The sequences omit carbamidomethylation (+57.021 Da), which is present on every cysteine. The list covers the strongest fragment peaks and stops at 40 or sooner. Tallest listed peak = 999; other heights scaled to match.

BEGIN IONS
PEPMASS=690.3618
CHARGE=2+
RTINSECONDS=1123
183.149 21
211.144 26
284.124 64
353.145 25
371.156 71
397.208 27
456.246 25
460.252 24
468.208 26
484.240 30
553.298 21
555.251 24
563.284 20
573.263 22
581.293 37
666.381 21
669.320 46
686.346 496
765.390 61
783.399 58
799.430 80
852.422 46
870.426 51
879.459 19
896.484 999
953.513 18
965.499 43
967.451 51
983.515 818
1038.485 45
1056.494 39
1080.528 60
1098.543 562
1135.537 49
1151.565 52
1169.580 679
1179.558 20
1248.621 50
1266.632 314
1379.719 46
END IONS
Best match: LPADSPIPERGDL
ID confidence: confident, 99%
Modified residues: none
Calculated mass: 1378.7092 Da
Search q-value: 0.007
Protein: Exostosin-2 (EXT2, Q93063)
Location: 71-83
Protein's organism: Homo sapiens
Observed mass: 1378.709 Da
Residues the ladder does not order: P8-E9, R10-D12
Annotation: 896.484 is y8+ | 983.515 is y9+ | 1169.580 is y11+ | 1098.543 is y10+ | 686.346 is y6+ | 1266.632 is y12+ | 799.430 is y7+ | 371.156 is internal PADS | 284.124 is internal PAD | 1080.528 is y10-H2O+ | 1151.565 is y11-H2O+ | 1248.621 is b12+ | 1379.719 is prec+ | 669.320 is y6-NH3+ | 965.499 is y9-H2O+ | 581.293 is b6+ | 484.240 is b5+ | 397.208 is b4+ | 211.144 is b2+ | 468.208 is internal PADSP | 456.246 is a5+ | 555.251 is internal PERGD | 460.252 is y4+ | 183.149 is a2+ | 553.298 is a6+ | 563.284 is b6-H2O+ | 879.459 is y8-NH3+

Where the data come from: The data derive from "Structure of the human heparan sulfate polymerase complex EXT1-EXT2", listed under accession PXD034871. Sample organism: Homo sapiens. Experimental condition: strain: FreeStyle 293-F; material: purified recombinant protein complex (EXT1-EXT2); genotype: co-expression of N-terminally truncated EXT1 and EXT2 (His-tagged, secreted); extract: in-gel trypsin digest. The digesting enzyme was trypsin. Instrument = Q Exactive.